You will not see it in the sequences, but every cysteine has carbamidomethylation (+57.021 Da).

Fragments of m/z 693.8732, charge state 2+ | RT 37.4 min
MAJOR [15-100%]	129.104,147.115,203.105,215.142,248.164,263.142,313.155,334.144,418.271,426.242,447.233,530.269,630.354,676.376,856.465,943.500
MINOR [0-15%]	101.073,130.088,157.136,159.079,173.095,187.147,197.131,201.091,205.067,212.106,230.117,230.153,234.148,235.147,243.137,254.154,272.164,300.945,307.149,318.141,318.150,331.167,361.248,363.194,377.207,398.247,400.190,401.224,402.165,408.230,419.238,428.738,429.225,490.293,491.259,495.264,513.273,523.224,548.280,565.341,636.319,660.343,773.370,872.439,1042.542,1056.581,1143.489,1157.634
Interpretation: GTATISPVNVNGEK, firm, 99%
Elemental formula: C58H99N17O22 | Error: +12.1 ppm | Matched intensity: 30% | Cleavages seen: 7 of 13 | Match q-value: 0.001 | Species: Carnobacterium maltaromaticum | Measured neutral mass: 1385.732 Da
Marked peaks: [(129.104, "y1-H2O+"), (130.088, "y1-NH3+"), (147.115, "y1+"), (159.079, "b2+"), (212.106, "b3-H2O+"), (230.117, "b3+"), (313.155, "b4-H2O+"), (331.167, "b4+"), (400.190, "internal VNGE"), (426.242, "b5-H2O+"), (428.738, "y8++"), (513.273, "b6-H2O+"), (660.343, "y6+"), (856.465, "y8+"), (943.500, "y9+"), (1056.581, "y10+"), (1157.634, "y11+")]

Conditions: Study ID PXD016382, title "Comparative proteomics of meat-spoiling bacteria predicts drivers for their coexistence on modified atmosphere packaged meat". Recorded for this sample: material: bacterial cells; medium: meat simulation medium; time: exponential growth phase. The proteins were cleaved with trypsin. Instrument: Q Exactive HF-X, HCD.